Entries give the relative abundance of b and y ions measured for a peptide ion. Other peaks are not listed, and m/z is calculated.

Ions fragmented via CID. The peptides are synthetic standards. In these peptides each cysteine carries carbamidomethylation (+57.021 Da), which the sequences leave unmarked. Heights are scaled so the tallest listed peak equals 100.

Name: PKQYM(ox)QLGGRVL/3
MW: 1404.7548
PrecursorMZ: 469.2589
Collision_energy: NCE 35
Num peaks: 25
226.155 4 b2
231.170 1 y2
251.161 1 y5^2+
307.703 2 y6^2+
332.660 2 b5^2+
354.214 5 b3
371.732 5 y7^2+
387.271 3 y3
396.689 11 b6^2+
444.293 28 y4
445.250 18 y8^2+
453.231 43 b7^2+
481.742 1 b8^2+
501.314 100 y5
510.253 2 b9^2+
517.277 4 b4
526.781 5 y9^2+
588.303 7 b10^2+
590.811 5 y10^2+
614.398 17 y6
637.837 13 b11^2+
654.858 13 y11^2+
664.312 4 b5
742.457 6 y7
792.371 4 b6

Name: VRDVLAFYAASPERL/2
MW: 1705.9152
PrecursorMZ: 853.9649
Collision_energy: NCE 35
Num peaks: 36
256.177 7 b2
288.203 21 y2
371.204 30 b3
372.206 4 y7^2+
401.235 5 b7^2+
417.246 2 y3
453.738 11 y8^2+
470.272 8 b4
482.766 2 b8^2+
514.298 24 y4
583.356 14 b5
597.319 2 b11^2+
601.330 22 y5
619.332 3 y11^2+
645.846 1 b12^2+
654.393 22 b6
668.867 1 y12^2+
672.367 20 y6
710.367 2 b13^2+
726.380 7 y13^2+
743.405 31 y7
788.418 100 b14^2+
801.462 24 b7
804.431 13 y14^2+
906.468 41 y8
964.525 27 b8
1035.562 30 b9
1053.536 57 y9
1106.599 43 b10
1124.573 80 y10
1193.631 67 b11
1237.658 46 y11
1290.684 2 b12
1336.726 56 y12
1419.727 52 b13
1451.753 73 y13

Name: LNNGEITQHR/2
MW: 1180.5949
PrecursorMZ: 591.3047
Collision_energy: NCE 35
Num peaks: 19
175.119 6 y1
228.134 15 b2
312.178 34 y2
342.177 4 b3
399.199 2 b4
420.720 9 y7^2+
440.236 32 y3
477.741 94 y8^2+
528.241 15 b5
534.763 55 y9^2+
541.284 100 y4
641.325 4 b6
654.368 83 y5
742.373 4 b7
783.411 21 y6
840.432 55 y7
870.432 6 b8
954.475 38 y8
1007.490 15 b9

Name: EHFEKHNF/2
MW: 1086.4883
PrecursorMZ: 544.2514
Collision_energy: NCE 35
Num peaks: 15
166.086 3 y1
267.109 30 b2
280.129 24 y2
404.690 2 b6^2+
411.201 4 y6^2+
414.177 20 b3
417.188 33 y3
461.712 100 b7^2+
479.730 52 y7^2+
545.283 2 y4
671.315 9 b5
674.326 21 y5
808.374 2 b6
821.394 73 y6
958.453 2 y7

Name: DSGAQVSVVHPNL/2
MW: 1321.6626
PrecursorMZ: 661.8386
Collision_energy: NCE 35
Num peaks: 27
246.145 1 y2
260.088 4 b3
331.125 15 b4
343.198 19 y3
383.216 2 y7^2+
432.751 3 y8^2+
459.183 16 b5
480.257 32 y4
490.743 2 b10^2+
496.780 5 y9^2+
532.298 5 y10^2+
539.270 6 b11^2+
558.252 47 b6
560.809 9 y11^2+
579.325 36 y5
596.291 50 b12^2+
604.325 12 y12^2+
645.284 18 b7
678.393 28 y6
744.352 13 b8
765.425 100 y7
843.421 26 b9
864.494 50 y8
980.480 32 b10
992.552 26 y9
1063.589 4 y10
1120.611 3 y11

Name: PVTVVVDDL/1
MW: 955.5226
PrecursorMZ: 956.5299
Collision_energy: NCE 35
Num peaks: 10
298.176 5 b3
397.245 23 b4
461.224 3 y4
496.313 74 b5
560.293 11 y5
595.381 58 b6
659.361 8 y6
710.408 69 b7
760.409 7 y7
825.435 100 b8